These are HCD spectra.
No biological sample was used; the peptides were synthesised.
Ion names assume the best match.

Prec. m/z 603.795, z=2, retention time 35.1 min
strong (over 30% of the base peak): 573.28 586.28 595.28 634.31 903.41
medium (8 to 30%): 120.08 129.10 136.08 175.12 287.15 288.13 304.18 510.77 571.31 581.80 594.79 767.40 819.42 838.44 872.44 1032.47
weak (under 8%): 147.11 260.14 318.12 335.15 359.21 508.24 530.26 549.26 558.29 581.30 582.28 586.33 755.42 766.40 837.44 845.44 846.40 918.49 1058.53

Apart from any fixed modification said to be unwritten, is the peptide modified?
Yes. Present: carbamidomethylation on C8.

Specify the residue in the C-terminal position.
Arginine, symbol R.

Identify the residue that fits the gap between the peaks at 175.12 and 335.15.
A residue mass of 160.03, that of cysteine (C) with carbamidomethylation, matches the observed gap of 160.03.

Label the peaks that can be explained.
{"120.08": "Imm-F", "175.12": "y1", "287.15": "b2-NH3", "304.18": "b2", "318.12": "y2-NH3", "335.15": "y2", "530.26": "y8^2", "573.28": "b5", "594.79": "precursor-H2O^2", "595.28": "precursor-NH3^2", "634.31": "y4", "846.40": "y6", "872.44": "b7", "903.41": "y7", "1032.47": "b8"}

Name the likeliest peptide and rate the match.
FRGPDWLC[+57.0215]R 99%